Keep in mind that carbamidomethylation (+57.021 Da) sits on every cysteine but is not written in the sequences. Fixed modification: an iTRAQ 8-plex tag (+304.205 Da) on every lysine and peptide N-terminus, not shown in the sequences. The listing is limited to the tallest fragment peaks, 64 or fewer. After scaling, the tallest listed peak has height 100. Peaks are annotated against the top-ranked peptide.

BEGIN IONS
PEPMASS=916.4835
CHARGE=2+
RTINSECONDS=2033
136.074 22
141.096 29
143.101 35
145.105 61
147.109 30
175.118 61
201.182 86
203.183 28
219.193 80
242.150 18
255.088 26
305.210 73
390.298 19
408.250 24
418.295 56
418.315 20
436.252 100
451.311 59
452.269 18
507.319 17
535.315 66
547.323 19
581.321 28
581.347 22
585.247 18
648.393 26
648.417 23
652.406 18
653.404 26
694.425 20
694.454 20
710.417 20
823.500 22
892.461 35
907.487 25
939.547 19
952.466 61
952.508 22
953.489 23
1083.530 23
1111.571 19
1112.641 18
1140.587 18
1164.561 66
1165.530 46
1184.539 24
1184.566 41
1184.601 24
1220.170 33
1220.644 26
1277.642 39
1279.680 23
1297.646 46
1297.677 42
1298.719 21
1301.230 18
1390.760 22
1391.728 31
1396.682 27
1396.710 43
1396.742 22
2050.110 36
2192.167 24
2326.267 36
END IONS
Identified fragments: 175.118: y1 +R, 952.466: y8, 1083.530: y9 +M, 1184.566: y10 +T, 1297.646: y11 +L, 1396.710: y12 +V, 436.252: b1 +M, 535.315: b2 +V, 648.417: b3 +L, 408.250: a1, 507.319: a2, 907.487: p-18^2, 136.074: imm. Y, 305.210: intact tag
Peptide candidates:
* MVLTMPSYTSLER, 99%
Modified residues: only the fixed ones | Molecular formula: C73[13C]7H134N19[15N]O24S2 | Cleavages seen: 6 of 12 | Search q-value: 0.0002 | Residues whose order the peaks leave open: P6-E12

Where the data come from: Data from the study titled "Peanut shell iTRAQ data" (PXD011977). The sample is from Arachis hypogaea. Conditions of this sample: run type: fraction series; material: shell; extract: high-pH reversed-phase peptide fraction; itraq channels: mixed treatment conditions. The enzyme used for digestion was trypsin. The measurements were made on TripleTOF 5600.